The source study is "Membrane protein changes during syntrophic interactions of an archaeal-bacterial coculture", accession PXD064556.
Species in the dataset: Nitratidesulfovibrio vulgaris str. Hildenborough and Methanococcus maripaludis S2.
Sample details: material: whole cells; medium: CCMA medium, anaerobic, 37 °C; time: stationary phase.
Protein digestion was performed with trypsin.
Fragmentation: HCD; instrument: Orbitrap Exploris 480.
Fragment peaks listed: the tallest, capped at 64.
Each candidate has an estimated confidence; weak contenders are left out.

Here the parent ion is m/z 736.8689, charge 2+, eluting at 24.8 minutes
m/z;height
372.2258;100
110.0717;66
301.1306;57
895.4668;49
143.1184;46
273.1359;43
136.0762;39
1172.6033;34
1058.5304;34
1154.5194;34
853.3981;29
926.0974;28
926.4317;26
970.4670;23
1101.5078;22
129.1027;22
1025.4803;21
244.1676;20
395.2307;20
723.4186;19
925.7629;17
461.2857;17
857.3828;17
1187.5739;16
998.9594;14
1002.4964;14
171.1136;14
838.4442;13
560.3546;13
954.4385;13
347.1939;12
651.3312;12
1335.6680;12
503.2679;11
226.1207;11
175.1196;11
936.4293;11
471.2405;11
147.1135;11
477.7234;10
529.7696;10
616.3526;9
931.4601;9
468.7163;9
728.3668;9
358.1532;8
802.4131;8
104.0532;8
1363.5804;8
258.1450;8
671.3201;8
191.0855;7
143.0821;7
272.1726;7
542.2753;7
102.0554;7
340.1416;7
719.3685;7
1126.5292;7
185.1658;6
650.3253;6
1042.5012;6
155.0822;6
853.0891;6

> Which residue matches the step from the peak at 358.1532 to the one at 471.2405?
The residue mass of leucine or isoleucine (L/I) is 113.0841, which matches the gap of 113.0873.

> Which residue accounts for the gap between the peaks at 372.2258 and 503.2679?
Spacing 131.0421 -> methionine (M), residue mass 131.0405.

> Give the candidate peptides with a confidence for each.
HYGLAEADLMPGAK - almost certain

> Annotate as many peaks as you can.
y1 +K 147.1135
y4 +PGA 372.2258
y5 +M 503.2679
y6 +L 616.3526
y8 +AD 802.4131
y9 +E 931.4601
y10 +A 1002.4964
y12 +GL 1172.6033
y13 +Y 1335.6680
b2 +HY 301.1306
b3 +G 358.1532
b4 +L 471.2405
b5 +A 542.2753
b6 +E 671.3201
b8 +AD 857.3828
b9 +L 970.4670
b10 +M 1101.5078
y1-H2O 129.1027
y3-NH3 258.1450
b3-H2O 340.1416
a2 273.1359
int. GL-CO 143.1184
int. PG 155.0822
int. GL 171.1136
int. PGA 226.1207
imm E 102.0554
imm M 104.0532
imm H 110.0717
imm Y 136.0762

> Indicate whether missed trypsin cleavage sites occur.
No.

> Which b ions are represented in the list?
b2, b3, b4, b5, b6, b8, b9 and b10.

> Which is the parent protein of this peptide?
Uncharacterized protein (DVU_1986, Q72AK6, Nitratidesulfovibrio vulgaris), residues 109 to 122.

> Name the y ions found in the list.
y1, y4, y5, y6, y8, y9, y10, y12 and y13.